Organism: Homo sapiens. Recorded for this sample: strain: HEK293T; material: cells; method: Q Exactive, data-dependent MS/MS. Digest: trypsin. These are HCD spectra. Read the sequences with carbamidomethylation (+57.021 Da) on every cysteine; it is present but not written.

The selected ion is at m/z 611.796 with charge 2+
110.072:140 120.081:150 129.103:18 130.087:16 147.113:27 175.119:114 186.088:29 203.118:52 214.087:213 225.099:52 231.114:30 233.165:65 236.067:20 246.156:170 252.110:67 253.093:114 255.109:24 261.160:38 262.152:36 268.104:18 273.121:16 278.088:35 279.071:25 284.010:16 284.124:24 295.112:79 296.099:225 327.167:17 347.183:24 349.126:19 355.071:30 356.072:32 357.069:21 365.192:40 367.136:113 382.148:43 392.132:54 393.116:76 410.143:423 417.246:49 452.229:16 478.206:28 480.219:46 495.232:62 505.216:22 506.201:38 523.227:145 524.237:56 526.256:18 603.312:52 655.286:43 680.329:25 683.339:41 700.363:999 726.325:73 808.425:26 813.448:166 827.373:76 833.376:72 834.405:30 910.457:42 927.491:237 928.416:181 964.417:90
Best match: (+43.01)-DHNIPGELER, probability 0.99
Mods: carbamylation on the N-terminus | Chemical formula: C50H79N17O19 | Calculated mass: 1221.5738 Da | Explained intensity: 59% | Cleavages seen: 6 of 9 | Protein's organism: Homo sapiens | Measured neutral mass: 1221.577 Da | Order not fixed by the main ion series: D1-H2, G6-E7, L8-E9
Peak identities:
110.072 140 Imm-H
120.081 150 none
129.103 18 none
130.087 16 none
147.113 27 none
175.119 114 y1
186.088 29 none
203.118 52 none
214.087 213 none
225.099 52 none
231.114 30 none
233.165 65 none
236.067 20 none
246.156 170 none
252.110 67 int HN
253.093 114 none
255.109 24 none
261.160 38 none
262.152 36 none
268.104 18 a2
273.121 16 none
278.088 35 b2-H2O
279.071 25 none
284.010 16 none
284.124 24 int PGE
295.112 79 none
296.099 225 b2
327.167 17 none
347.183 24 none
349.126 19 none
355.071 30 none
356.072 32 none
357.069 21 none
365.192 40 int HNI
367.136 113 none
382.148 43 a3
392.132 54 b3-H2O
393.116 76 b3-NH3
410.143 423 b3
417.246 49 y3
452.229 16 none
478.206 28 none
480.219 46 none
495.232 62 a4
505.216 22 b4-H2O
506.201 38 b4-NH3
523.227 145 b4
524.237 56 none
526.256 18 int PGELE
603.312 52 y5
655.286 43 none
680.329 25 none
683.339 41 y6-NH3
700.363 999 y6
726.325 73 none
808.425 26 none
813.448 166 y7
827.373 76 none
833.376 72 none
834.405 30 none
910.457 42 y8-NH3
927.491 237 y8
928.416 181 none
964.417 90 none